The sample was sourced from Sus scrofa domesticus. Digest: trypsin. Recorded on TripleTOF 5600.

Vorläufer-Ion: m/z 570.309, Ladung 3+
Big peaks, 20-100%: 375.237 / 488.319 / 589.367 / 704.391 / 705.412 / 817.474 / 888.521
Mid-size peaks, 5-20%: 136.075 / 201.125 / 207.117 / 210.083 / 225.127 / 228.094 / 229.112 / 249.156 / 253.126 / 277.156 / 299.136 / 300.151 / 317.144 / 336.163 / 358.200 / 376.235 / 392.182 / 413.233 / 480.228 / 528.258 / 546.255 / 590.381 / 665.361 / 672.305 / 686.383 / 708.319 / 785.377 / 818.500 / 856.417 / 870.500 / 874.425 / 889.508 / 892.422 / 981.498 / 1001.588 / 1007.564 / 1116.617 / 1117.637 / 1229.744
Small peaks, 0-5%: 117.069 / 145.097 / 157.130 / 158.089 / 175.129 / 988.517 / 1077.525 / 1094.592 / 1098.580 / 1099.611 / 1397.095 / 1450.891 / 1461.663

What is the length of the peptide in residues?
Peptide length = 16 residues.

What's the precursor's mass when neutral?
Result 1707.905 Da; calc: (m/z − 1.00728) × 3.

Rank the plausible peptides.
GSTAYLDIALDTISIR, probability 99%

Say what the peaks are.
y3: 375.237
y4: 488.319
y5: 589.367
y6: 704.391
y7: 817.474
y8: 888.521
y9: 1001.588
y10: 1116.617
b4: 317.144
b7: 708.319
y6-H2O: 686.383
y8-H2O: 870.500
y10-NH3: 1099.611
b3-H2O: 228.094
b4-H2O: 299.136
b9-H2O: 874.425
int. YL: 277.156
int. YLD: 392.182
immonium Y: 136.075

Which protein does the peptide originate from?
Zonadhesin (A0A8D1B627), residues 183 to 198; it is shared, with other genes numbering 6.

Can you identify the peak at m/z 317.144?
m/z 317.144 is assigned as b4, that is, the first 4 residues (GSTA), charge 1+.

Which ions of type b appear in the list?
b4 and b7.